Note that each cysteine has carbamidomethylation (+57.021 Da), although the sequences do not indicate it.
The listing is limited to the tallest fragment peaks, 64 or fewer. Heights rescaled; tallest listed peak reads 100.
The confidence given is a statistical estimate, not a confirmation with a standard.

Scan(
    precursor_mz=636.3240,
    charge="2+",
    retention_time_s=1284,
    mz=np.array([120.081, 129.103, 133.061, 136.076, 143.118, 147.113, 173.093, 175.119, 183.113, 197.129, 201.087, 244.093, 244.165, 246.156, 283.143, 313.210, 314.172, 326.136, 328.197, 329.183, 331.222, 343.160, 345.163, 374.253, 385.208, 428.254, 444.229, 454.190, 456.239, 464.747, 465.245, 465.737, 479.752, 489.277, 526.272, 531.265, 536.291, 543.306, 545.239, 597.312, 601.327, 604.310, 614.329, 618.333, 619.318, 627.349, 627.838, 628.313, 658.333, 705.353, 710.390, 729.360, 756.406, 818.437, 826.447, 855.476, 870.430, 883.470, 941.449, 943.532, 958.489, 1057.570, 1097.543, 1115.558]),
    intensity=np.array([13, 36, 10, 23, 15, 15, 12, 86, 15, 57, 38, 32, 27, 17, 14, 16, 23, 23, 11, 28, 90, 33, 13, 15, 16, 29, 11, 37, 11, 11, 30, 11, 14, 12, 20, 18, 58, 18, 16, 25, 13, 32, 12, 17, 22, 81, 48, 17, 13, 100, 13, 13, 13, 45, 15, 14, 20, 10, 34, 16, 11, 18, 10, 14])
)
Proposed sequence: AQ[+0.9840]IACLAPDRR, probability 90%
Formula: C52H90N18O17S
Bond coverage: 7 of 10
Residues whose order the peaks leave open: A1-Q2, L6-A7, P8-D9
Fragment annotation: [(331.222, "y2"), (175.119, "y1"), (536.291, "y9++"), (201.087, "b2"), (941.449, "b9"), (597.312, "y5-NH3"), (314.172, "b3"), (870.430, "y7-NH3"), (526.272, "y4-NH3"), (543.306, "y4"), (385.208, "b4"), (545.239, "b5"), (313.210, "y2-H2O"), (479.752, "y8++"), (345.163, "internal IAC"), (729.360, "b7"), (710.390, "y6-NH3"), (173.093, "a2"), (444.229, "y7++"), (958.489, "y8"), (1097.543, "b10")]

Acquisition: Digest: trypsin. Precursors were fragmented using HCD; instrument: LTQ Orbitrap Elite.